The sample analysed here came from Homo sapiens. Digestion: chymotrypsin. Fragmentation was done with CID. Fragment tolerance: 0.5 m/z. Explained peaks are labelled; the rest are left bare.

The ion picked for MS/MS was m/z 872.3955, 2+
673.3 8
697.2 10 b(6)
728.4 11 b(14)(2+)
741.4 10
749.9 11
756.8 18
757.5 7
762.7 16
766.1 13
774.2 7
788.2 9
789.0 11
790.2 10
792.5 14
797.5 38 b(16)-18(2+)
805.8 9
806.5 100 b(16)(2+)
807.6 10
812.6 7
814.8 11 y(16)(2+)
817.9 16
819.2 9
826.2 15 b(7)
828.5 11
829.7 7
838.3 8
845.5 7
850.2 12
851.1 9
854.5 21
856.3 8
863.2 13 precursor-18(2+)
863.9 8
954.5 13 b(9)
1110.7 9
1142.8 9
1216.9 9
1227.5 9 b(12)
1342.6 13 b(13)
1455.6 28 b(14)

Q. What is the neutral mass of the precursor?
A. 1742.776 Da = 2 × (m/z − 1.00728).

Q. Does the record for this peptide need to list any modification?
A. Negative.

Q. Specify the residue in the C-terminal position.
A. It is asparagine (N).

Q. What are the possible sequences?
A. DSHFPLEGASDADIGVN
ID confidence: 99%
Other candidates: none in contention

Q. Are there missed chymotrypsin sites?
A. Yes, 1: after L6.

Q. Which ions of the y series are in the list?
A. y16.